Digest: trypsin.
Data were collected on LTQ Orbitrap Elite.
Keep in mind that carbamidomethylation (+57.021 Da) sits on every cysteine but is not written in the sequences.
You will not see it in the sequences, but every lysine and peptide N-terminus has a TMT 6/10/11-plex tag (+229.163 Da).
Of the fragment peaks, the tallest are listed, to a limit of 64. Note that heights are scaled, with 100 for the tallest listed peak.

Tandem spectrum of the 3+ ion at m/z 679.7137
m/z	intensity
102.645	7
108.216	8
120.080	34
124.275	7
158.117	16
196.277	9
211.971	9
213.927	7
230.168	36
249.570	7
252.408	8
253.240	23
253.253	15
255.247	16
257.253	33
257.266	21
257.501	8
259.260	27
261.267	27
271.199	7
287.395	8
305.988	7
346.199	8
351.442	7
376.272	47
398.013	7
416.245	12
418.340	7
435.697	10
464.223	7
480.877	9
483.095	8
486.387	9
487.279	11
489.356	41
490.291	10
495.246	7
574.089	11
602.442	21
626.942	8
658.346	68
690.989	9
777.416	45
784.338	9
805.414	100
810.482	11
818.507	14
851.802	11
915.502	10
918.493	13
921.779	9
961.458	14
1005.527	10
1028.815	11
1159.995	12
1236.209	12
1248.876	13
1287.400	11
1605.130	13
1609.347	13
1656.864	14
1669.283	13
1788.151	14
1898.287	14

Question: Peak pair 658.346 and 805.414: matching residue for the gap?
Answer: The gap is 147.068, which matches phenylalanine (F), residue mass 147.068.

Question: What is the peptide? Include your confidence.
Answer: WAGGGFISDVTDLLK, probability 99%

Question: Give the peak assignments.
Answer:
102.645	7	none
108.216	8	none
120.080	34	imm. F
124.275	7	none
158.117	16	none
196.277	9	none
211.971	9	none
213.927	7	none
230.168	36	whole tag
249.570	7	none
252.408	8	none
253.240	23	none
253.253	15	none
255.247	16	none
257.253	33	none
257.266	21	none
257.501	8	none
259.260	27	none
261.267	27	none
271.199	7	none
287.395	8	none
305.988	7	none
346.199	8	none
351.442	7	none
376.272	47	y1
398.013	7	none
416.245	12	b1
418.340	7	none
435.697	10	none
464.223	7	none
480.877	9	none
483.095	8	none
486.387	9	none
487.279	11	b2
489.356	41	y2
490.291	10	none
495.246	7	none
574.089	11	none
602.442	21	y3
626.942	8	none
658.346	68	b5
690.989	9	none
777.416	45	a6
784.338	9	none
805.414	100	b6
810.482	11	none
818.507	14	y5
851.802	11	none
915.502	10	none
918.493	13	b7
921.779	9	none
961.458	14	none
1005.527	10	b8
1028.815	11	none
1159.995	12	none
1236.209	12	none
1248.876	13	none
1287.400	11	none
1605.130	13	none
1609.347	13	none
1656.864	14	none
1669.283	13	none
1788.151	14	none
1898.287	14	none

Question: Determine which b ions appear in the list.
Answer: b1, b2, b5, b6, b7 and b8.

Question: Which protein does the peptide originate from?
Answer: Serine beta-lactamase-like protein LACTB, mitochondrial (MGAL_10B061130, A0A8B6CG42), residues 24 to 38.

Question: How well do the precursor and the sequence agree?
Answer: Taking 679.7189 as the calculated m/z, the error equals -7.6 ppm.

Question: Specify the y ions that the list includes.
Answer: y1, y2, y3 and y5.